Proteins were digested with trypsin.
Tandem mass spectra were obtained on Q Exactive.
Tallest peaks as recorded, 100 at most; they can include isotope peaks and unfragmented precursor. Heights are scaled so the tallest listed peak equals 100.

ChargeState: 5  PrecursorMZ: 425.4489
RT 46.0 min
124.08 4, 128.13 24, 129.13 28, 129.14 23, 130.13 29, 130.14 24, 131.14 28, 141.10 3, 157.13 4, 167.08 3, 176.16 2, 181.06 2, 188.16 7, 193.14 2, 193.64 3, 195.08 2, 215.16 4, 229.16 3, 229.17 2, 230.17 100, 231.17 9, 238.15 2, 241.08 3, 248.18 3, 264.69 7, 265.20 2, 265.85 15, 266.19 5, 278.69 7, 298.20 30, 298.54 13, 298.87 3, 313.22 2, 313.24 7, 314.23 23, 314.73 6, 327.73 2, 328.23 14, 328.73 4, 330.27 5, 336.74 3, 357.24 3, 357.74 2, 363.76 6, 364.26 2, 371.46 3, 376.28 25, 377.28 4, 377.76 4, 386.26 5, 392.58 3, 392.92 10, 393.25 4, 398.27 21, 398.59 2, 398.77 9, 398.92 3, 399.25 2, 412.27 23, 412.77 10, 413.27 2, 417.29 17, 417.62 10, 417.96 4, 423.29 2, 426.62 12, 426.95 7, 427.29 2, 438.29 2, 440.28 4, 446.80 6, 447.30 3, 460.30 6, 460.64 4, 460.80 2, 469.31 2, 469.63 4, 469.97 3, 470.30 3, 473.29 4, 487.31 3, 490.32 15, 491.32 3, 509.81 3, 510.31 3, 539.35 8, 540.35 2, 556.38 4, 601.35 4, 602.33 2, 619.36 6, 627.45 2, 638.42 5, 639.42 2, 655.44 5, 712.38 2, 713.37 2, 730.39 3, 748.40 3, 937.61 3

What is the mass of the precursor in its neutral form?
(m/z − 1.00728) × 5 = 2122.208 Da.

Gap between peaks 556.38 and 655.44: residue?
Observed difference: 99.06. Matching residue: valine (V). Residue mass: 99.07.

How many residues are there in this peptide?
A total of 12 residues.

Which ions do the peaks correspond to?
128.13 [tag reporter] | 129.13 [tag reporter] | 129.14 [tag reporter] | 130.13 [tag reporter] | 130.14 [tag reporter] | 131.14 [tag reporter] | 193.64 [b(1)^2] | 229.16 [b(2)^2] | 230.17 [tag ion] | 231.17 [tag ion isotope] | 278.69 [b(3)^2] | 328.23 [b(4)^2] | 328.73 [b(4)^2 isotope] | 376.28 [y(1)] | 377.28 [y(1) isotope] | 377.76 [b(5)^2] | 412.27 [b(6)-H3PO4^2] | 412.77 [b(6)-H3PO4^2 isotope] | 413.27 [b(6)-H3PO4^2 2nd isotope] | 440.28 [b(2)-NH3] | 460.80 [b(7)-H3PO4^2] | 473.29 [y(2)-NH3] | 490.32 [y(2)] | 491.32 [y(2) isotope] | 539.35 [b(3)-NH3] | 540.35 [b(3)-NH3 isotope] | 556.38 [b(3)] | 601.35 [y(3)-H2O] | 602.33 [y(3)-NH3] | 619.36 [y(3)] | 627.45 [a(4)] | 638.42 [b(4)-NH3] | 639.42 [b(4)-NH3 isotope] | 655.44 [b(4)] | 730.39 [y(4)-H2O] | 748.40 [y(4)]

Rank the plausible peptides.
* [TMT6plex]-RAVVVS[Phospho]PK[TMT6plex]EENK[TMT6plex]: 99%